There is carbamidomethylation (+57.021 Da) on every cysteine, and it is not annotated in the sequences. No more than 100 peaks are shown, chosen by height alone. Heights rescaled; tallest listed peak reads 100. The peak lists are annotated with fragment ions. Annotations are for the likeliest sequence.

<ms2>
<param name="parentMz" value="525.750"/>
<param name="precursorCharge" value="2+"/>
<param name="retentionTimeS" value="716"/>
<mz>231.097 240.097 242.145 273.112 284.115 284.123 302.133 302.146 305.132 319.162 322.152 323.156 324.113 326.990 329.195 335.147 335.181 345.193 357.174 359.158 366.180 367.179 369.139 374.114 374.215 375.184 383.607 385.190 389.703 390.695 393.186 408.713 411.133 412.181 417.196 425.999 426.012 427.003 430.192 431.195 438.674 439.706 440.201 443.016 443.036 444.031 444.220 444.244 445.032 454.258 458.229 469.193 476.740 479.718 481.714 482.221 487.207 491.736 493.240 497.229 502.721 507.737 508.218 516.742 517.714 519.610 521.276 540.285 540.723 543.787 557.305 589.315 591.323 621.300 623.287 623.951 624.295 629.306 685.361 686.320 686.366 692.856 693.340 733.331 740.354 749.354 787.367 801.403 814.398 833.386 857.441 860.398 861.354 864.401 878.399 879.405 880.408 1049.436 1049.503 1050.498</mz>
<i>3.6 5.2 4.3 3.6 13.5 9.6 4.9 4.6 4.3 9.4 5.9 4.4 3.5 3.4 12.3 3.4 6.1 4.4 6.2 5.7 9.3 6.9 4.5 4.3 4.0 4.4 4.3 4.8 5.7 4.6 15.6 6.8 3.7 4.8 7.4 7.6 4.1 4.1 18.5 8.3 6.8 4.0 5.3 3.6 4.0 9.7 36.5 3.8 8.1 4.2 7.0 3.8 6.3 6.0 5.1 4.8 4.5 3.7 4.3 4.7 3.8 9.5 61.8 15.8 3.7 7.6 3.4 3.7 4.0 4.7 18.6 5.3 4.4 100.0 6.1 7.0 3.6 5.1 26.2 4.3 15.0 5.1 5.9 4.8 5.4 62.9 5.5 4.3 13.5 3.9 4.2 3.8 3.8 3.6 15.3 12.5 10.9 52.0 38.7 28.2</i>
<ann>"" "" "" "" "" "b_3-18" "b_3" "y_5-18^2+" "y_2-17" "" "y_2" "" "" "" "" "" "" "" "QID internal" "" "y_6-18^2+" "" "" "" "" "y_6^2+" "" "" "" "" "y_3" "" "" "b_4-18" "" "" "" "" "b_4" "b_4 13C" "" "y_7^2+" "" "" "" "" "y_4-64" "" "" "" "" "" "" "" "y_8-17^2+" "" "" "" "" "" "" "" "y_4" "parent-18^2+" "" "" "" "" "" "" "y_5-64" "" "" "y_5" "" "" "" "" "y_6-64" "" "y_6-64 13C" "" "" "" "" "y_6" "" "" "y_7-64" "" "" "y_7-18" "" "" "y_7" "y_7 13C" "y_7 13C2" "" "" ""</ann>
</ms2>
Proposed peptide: ATEQIDAM[Oxidation]R
Probability correct: 99%
Modifications: oxidation on M8
Formula: C41H71N13O17S
Monoisotopic mass: 1049.4812 Da
Intensity explained: 51%
Bonds covered: 6 of 8
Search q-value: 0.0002
From protein: Organic solvent resistance transport system permease (CCNA_03809, A0A0H3CEF2)
Species: Caulobacter vibrioides
Residues the ladder does not order: A1-T2, M8-R9

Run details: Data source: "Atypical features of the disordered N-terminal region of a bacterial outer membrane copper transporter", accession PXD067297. Organism(s): Caulobacter vibrioides NA1000. Recorded for this sample: strain: NA1000; medium: PYE. Cleavage enzyme: trypsin. Mass spectrometer used: timsTOF Pro.